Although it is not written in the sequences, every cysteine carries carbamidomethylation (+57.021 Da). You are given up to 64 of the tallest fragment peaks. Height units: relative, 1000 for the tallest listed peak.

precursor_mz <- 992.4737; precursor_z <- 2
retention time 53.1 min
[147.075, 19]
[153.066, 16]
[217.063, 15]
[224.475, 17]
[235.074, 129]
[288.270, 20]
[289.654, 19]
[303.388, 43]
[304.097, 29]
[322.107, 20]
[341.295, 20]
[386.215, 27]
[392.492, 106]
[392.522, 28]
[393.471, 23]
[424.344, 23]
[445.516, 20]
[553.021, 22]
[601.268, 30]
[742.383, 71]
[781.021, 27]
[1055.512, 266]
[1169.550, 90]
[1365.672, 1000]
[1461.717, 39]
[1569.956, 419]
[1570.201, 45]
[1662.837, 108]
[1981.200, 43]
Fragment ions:
386.215 → y3 +PNR
742.383 → y6 +ELN
1055.512 → y9 +PTD
1169.550 → y10 +N
1365.672 → y12 +PV
1662.837 → y15 +PSL
235.074 → b2 +M[Oxidation]S
322.107 → b3 +S
1461.717 → y13-NH3
217.063 → b2-H2O
304.097 → b3-H2O
601.268 → b6-H2O
ID: M[Oxidation]SSPSLPVNPTDELNPNR
Confidence in the match: probable, 90%
Calculated monoisotopic mass: 1982.9368 Da
Precursor error: -2.0 ppm
Share of listed intensity explained: 67%
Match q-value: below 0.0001
Protein: Tyrosine--tRNA ligase (A0A3Q0KLH2)
Residues: 856-873

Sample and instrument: The sample under study is from Schistosoma mansoni. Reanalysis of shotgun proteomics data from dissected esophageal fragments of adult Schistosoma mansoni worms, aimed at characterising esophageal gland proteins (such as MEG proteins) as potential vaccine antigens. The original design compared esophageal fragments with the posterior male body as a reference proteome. Sample conditions: material: esophageal fragment of adult worm; time: adult, 45 days after mouse infection. The proteins had been digested by trypsin. Instrument: Q Exactive HF.